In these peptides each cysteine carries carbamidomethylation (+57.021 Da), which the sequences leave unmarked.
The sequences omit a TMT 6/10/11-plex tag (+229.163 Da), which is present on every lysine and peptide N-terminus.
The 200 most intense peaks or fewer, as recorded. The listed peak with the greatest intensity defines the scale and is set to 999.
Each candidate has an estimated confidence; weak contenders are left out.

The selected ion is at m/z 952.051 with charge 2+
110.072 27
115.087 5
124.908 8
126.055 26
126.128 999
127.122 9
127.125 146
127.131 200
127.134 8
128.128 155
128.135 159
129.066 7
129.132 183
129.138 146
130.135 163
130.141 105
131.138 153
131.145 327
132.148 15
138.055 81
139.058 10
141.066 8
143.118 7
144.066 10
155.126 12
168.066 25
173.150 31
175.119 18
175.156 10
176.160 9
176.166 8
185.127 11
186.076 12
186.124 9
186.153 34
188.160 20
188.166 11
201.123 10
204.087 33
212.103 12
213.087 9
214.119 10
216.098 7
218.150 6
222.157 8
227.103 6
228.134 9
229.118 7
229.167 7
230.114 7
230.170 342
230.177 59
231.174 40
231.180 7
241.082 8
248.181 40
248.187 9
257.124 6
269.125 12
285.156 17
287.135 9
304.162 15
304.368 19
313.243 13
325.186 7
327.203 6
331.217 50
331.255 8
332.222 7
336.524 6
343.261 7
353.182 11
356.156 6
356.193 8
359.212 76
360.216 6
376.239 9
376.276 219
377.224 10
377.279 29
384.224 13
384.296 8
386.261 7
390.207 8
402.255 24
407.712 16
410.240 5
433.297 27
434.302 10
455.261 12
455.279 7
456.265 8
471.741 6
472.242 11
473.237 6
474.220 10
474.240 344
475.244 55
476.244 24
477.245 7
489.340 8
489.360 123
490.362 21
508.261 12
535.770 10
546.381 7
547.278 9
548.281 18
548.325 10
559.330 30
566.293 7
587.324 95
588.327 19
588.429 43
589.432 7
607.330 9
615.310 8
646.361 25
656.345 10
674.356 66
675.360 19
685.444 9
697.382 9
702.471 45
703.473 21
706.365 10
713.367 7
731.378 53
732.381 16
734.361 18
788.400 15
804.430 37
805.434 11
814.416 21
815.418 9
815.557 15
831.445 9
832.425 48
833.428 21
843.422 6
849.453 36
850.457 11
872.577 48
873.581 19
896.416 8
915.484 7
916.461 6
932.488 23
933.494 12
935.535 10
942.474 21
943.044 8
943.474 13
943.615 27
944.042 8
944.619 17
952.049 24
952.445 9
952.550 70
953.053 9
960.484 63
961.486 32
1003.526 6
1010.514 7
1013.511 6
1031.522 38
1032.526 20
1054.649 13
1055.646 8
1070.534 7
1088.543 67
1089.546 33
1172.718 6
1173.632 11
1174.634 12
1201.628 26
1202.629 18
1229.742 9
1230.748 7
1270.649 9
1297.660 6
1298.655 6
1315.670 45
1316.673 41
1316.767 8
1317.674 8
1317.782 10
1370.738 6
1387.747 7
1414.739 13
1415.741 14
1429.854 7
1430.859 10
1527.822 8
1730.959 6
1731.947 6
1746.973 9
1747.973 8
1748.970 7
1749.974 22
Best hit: EDLSGTQAGLNVIK - high
Cleavages seen: 13 of 13; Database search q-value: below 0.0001; Measured neutral mass: 1902.087 Da; Order not shown by the fragments: none
Annotated peaks: 376.276 y1 | 489.360 y2 | 588.429 y3 | 702.471 y4 | 815.557 y5 | 872.577 y6 | 943.615 y7 | 1172.718 y9 | 1229.742 y10 | 1316.767 y11 | 1429.854 y12 | 359.212 b1 | 474.240 b2 | 587.324 b3 | 674.356 b4 | 731.378 b5 | 832.425 b6 | 960.484 b7 | 1031.522 b8 | 1088.543 b9 | 1201.628 b10 | 1315.670 b11 | 1414.739 b12 | 1527.822 b13 | 685.444 y4-NH3 | 1054.649 y8-NH3 | 656.345 b4-H2O | 713.367 b5-H2O | 814.416 b6-H2O | 942.474 b7-H2O | 1013.511 b8-H2O | 1070.534 b9-H2O | 1297.660 b11-H2O | 331.217 a1 | 559.330 a3 | 646.361 a4 | 804.430 a6 | 932.488 a7 | 1003.526 a8 | 1173.632 a10 | 943.044 parent-H2O²⁺ | 952.049 parent²⁺ | 129.066 int. AG | 186.124 int. NV-CO | 201.123 int. LS | 212.103 int. TQ-H2O | 214.119 int. NV | 228.134 int. LN | 229.118 int. DL | 230.114 int. TQ | 257.124 int. QAG | 269.125 int. GTQ-H2O | 285.156 int. GLN | 287.135 int. GTQ | 327.203 int. LNV | 356.193 int. AGLN | 384.224 int. GLNV | 230.170 cleaved tag | 126.128 tag reporter | 127.122 tag reporter | 127.125 tag reporter | 127.131 tag reporter | 127.134 tag reporter | 128.128 tag reporter | 128.135 tag reporter | 129.132 tag reporter | 129.138 tag reporter | 130.135 tag reporter | 130.141 tag reporter | 131.138 tag reporter | 131.145 tag reporter | 132.148 tag reporter iso1 | 231.174 cleaved tag iso1 | 332.222 a1 iso1 | 360.216 b1 iso1 | 377.279 y1 iso1 | 475.244 b2 iso1 | 476.244 b2 iso2 | 477.245 b2 iso3 | 490.362 y2 iso1 | 588.327 b3 iso1 | 589.432 y3 iso1 | 675.360 b4 iso1 | 703.473 y4 iso1 | 732.381 b5 iso1 | 805.434 a6 iso1 | 815.418 b6-H2O iso1 | 833.428 b6 iso1 | 873.581 y6 iso1 | 933.494 a7 iso1 | 943.474 b7-H2O iso1 | 944.619 y7 iso1 | 961.486 b7 iso1 | 1032.526 b8 iso1 | 1055.646 y8-NH3 iso1 | 1089.546 b9 iso1 | 1174.634 a10 iso1 | 1202.629 b10 iso1 | 1230.748 y10 iso1 | 1298.655 b11-H2O iso1 | 1316.673 b11 iso1 | 1317.674 b11 iso2 | 1317.782 y11 iso1 | 1415.741 b12 iso1 | 1430.859 y12 iso1

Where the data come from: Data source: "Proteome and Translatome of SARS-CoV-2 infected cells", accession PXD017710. Material from Homo sapiens was analysed. Experimental condition: run type: fraction series; material: cells; fraction: 4. The peptides come from proteins digested with trypsin. The mass spectrometer used was Q Exactive HF, with HCD as the fragmentation method.